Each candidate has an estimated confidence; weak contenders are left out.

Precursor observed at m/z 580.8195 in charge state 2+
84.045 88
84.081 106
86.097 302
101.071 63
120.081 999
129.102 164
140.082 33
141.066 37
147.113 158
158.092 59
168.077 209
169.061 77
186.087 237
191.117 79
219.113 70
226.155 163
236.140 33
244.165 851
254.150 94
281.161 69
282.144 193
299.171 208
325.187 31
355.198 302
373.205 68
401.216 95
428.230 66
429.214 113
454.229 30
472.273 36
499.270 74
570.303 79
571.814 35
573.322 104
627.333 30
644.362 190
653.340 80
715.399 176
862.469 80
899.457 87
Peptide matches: not identified
Measured neutral mass: 1159.624 Da

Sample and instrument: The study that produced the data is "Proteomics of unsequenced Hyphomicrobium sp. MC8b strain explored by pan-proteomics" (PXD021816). The sample was sourced from Hyphomicrobium sp. MC8b. Differential label-free shotgun proteomics of the unsequenced dichloromethane-degrading bacterium Hyphomicrobium sp. MC8b grown with dichloromethane or methanol as sole carbon source (five biological replicates each in the study), searched against a pan-proteome database of 13 Hyphomicrobium genomes. The aim was to identify proteins needed for dichloromethane degradation, notably the DcmA dehalogenase. Conditions of this sample: strain: MC8b; material: cells; medium: mineral minimal medium; time: exponential phase; genome: PRJEB40967. Enzyme used for proteolysis: trypsin. Which instrument? Q Exactive HF.